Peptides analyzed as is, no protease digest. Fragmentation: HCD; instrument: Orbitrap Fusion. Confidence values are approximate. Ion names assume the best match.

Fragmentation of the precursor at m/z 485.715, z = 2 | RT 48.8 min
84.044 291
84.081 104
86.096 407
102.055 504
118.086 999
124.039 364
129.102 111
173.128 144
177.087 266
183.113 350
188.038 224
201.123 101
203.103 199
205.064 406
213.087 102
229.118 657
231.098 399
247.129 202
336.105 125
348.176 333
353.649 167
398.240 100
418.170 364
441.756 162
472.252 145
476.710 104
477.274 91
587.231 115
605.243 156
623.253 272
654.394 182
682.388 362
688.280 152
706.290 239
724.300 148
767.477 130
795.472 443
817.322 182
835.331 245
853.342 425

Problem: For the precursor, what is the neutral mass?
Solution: Applying (m/z − 1.00728) × 2 yields 969.415 Da.

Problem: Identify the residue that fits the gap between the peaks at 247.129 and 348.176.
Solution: Spacing 101.047 -> threonine (T), residue mass 101.048.

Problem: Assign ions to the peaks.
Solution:
ion	m/z
y1	118.09
y2-18	229.12
E immonium	102.06
b8	853.34
b2	205.06
internal TE	231.10
internal TV-18	183.11
y3	348.18
E-18 immonium	84.04
b6	623.25
b8-18	835.33
b7-18	706.29
y2	247.13
internal TE-28	203.10
b6-18	605.24
b7	724.30
internal TV-28	173.13
b3	336.11
prec-18^2+	476.71
internal TE-18	213.09
internal TV	201.12

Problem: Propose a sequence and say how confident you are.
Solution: GM[Oxidation]MSTVTEV
Probability: 98%

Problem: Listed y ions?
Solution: y1, y2 and y3.